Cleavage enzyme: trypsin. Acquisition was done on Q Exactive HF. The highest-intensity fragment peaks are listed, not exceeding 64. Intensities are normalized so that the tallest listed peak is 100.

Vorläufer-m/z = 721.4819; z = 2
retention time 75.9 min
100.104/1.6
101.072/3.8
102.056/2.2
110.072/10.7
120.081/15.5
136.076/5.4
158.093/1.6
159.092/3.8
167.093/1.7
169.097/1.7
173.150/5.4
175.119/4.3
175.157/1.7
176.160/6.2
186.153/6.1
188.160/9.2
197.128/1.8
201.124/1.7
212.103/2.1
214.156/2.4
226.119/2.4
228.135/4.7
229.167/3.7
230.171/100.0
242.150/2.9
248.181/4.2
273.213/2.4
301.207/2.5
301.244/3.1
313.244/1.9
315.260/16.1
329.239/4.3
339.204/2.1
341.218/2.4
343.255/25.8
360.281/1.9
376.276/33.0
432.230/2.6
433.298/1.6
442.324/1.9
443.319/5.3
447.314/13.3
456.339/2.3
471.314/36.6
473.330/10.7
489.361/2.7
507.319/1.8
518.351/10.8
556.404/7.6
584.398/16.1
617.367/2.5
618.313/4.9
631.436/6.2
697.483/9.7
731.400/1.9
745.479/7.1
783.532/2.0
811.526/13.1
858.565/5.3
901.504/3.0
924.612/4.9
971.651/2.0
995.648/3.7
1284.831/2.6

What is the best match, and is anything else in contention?
  (+229.16)-LQILNLAAK(+229.16) (99%)

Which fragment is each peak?
- 101.072: Q immonium
- 214.156: int. QI-CO
- 228.135: int. LN
- 230.171: intact tag
- 242.150: int. QI
- 315.260: a1
- 341.218: int. ILN
- 343.255: b1
- 376.276: y1
- 443.319: a2
- 447.314: y2
- 471.314: b2
- 518.351: y3
- 556.404: a3
- 584.398: b3
- 631.436: y4
- 697.483: b4
- 745.479: y5
- 783.532: a5
- 811.526: b5
- 858.565: y6
- 924.612: b6
- 971.651: y7
- 995.648: b7

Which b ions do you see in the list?
b1, b2, b3, b4, b5, b6 and b7.